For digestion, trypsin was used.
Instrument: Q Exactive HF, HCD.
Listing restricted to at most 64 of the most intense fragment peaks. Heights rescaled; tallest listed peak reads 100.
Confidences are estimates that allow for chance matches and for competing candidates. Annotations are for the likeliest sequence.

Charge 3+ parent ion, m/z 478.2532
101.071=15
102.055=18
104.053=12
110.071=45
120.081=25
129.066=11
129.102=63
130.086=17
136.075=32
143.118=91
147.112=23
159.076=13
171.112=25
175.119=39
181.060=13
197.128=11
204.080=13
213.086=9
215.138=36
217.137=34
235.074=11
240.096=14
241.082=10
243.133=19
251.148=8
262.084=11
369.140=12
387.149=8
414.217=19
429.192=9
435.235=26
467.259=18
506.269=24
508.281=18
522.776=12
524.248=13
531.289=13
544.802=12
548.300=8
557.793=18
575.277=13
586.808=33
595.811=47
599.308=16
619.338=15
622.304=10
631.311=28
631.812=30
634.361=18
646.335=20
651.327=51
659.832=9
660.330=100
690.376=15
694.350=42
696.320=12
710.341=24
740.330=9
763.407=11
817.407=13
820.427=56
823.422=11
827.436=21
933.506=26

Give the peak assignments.
  175.119 y1 +R
  435.235 y3 +PY
  506.269 y4 +A
  634.361 y5 +K
  763.407 y6 +E
  820.427 y7 +G
  933.506 y8 +L
  467.259 y8++
  531.289 y9++ +Q
  595.811 y10++ +E
  660.330 y11++ +E
  243.133 b2 +IE
  522.776 y9-NH3++
  586.808 y10-H2O++
  651.327 y11-H2O++
  215.138 a2
  369.140 internal EEQ-H2O
  387.149 internal EEQ
  101.071 imm(Q)
  102.055 imm(E)
  136.075 imm(Y)

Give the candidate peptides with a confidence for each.
IEEQLGEKAPYR (0.99)

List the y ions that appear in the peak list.
y1, y3, y4, y5, y6, y7, y8, y9, y10 and y11.